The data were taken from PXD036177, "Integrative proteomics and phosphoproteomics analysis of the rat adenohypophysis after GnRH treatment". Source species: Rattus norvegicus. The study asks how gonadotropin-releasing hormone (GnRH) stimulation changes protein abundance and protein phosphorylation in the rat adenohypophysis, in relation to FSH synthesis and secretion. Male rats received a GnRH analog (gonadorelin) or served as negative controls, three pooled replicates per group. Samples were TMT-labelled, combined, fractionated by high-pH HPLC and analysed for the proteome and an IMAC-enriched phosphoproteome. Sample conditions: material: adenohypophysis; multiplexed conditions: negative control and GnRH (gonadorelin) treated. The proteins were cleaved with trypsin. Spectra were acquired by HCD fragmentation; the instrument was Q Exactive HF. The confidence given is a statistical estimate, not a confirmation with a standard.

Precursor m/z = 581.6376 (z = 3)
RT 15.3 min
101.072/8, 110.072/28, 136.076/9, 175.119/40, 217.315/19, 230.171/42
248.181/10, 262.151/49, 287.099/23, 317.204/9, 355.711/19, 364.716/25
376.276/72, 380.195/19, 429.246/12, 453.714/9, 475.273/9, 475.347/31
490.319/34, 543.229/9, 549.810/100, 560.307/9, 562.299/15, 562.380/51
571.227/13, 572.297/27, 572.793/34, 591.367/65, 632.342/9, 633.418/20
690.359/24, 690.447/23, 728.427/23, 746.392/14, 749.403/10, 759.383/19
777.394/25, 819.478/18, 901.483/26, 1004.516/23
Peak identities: 376.276 [y1], 562.380 [y3], 230.171 [cleaved tag], 475.347 [y2], 777.394 [b6], 690.359 [b5], 690.447 [y5], 633.418 [y4], 759.383 [b6-H2O], 819.478 [y6], 562.299 [b4], 749.403 [a6], 560.307 [parent-CH4SO+++], 317.204 [b1], 475.273 [b3], 101.072 [imm. Q]
Sequence: [TMT6plex]-STGSQSM[Oxidation]EGASVK[TMT6plex] (0.99)
Modifications: a TMT 6/10/11-plex tag on the N-terminus, oxidation on M7 and a TMT 6/10/11-plex tag on K13 | Calculated mass: 1741.8922 Da | Mass error: -0.7 ppm | Explained intensity: 38% | Backbone bonds with an ion: 11 of 12 | Order not shown by the fragments: T2-G3